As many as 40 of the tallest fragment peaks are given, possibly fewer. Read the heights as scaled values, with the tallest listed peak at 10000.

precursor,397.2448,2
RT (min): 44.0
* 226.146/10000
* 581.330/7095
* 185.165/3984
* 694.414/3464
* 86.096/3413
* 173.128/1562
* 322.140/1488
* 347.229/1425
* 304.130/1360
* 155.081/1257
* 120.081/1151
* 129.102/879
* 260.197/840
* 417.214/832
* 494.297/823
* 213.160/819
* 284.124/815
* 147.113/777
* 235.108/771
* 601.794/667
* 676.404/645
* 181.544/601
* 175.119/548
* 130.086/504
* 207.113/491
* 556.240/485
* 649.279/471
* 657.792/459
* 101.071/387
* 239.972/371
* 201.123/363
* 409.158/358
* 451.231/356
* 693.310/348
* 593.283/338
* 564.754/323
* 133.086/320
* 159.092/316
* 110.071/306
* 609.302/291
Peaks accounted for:
* 86.096 = immonium L/I
* 120.081 = immonium F
* 129.102 = y1-H2O
* 130.086 = y1-NH3
* 147.113 = y1
* 173.128 = internal-LS-CO
* 185.165 = a2
* 201.123 = internal-LS
* 207.113 = internal-SF-CO
* 213.160 = b2
* 235.108 = internal-SF
* 260.197 = y2
* 304.130 = internal-SFS-H2O
* 322.140 = internal-SFS
* 347.229 = y3
* 494.297 = y4
* 581.330 = y5
* 676.404 = y6-H2O
* 694.414 = y6
Best hit: VLSFSLK
Posterior probability: 99%
Close rivals: nothing close
Chemical formula: C38H64N8O10
Theoretical neutral mass: 792.4745 Da
Precursor error: +0.6 ppm
Intensity explained: 62%
Backbone bonds with an ion: 6 of 6
Taxon: Homo sapiens
Measured neutral mass: 792.475 Da
Order not shown by the fragments: none

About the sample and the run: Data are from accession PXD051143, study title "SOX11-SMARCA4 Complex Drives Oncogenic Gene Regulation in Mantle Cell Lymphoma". The sample was taken from Homo sapiens. Protein cleavage by trypsin. Fragmentation: HCD; instrument: Orbitrap Fusion Lumos.